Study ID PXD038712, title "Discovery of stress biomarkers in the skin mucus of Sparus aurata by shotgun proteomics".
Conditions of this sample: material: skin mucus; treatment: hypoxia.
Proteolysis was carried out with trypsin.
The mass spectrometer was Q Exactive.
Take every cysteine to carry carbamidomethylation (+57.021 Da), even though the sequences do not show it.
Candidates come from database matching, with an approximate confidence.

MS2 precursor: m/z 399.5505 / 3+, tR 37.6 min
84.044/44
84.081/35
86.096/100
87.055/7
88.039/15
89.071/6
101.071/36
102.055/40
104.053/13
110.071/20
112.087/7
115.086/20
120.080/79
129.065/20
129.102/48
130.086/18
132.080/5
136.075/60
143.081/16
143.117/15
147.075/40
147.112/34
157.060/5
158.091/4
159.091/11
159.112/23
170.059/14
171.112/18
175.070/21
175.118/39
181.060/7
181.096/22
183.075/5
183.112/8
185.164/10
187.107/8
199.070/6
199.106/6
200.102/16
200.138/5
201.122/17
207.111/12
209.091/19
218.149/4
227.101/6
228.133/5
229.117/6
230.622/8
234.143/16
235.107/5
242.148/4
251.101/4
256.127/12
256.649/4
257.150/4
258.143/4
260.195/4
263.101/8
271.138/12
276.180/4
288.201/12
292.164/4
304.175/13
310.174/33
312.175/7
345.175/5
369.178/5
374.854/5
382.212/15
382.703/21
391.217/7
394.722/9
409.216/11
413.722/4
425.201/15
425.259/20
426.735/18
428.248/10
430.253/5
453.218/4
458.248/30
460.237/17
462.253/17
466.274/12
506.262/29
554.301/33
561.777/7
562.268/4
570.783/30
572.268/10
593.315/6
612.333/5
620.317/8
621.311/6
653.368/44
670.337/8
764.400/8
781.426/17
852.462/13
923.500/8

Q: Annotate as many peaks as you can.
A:
84.044,Imm-E-H2O
86.096,Imm-L/I
101.071,Imm-Q
102.055,Imm-E
110.071,Imm-H
112.087,Imm-R-NH3
147.075,a2
157.060,b2-H2O
158.091,y1-NH3
175.070,b2
175.118,y1
242.148,VAA internal
256.127,b3-H2O
258.143,SVA internal
271.138,AAQ internal
288.201,y2
345.175,b4
382.212,y6-H2O²⁺
382.703,y6-NH3²⁺
391.217,y6²⁺
425.259,y3
426.735,y7²⁺
462.253,y8²⁺
554.301,y4
653.368,y5
764.400,y6-NH3
781.426,y6
852.462,y7
923.500,y8

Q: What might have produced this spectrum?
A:
1) SSVAAQVEHLR, probability 99%

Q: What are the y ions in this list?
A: y1, y2, y3, y4, y5, y6, y7 and y8.

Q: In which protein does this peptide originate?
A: Argininosuccinate lyase (ASL, A0A671W5Y1), residues 511 to 521.

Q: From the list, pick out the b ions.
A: b2 and b4.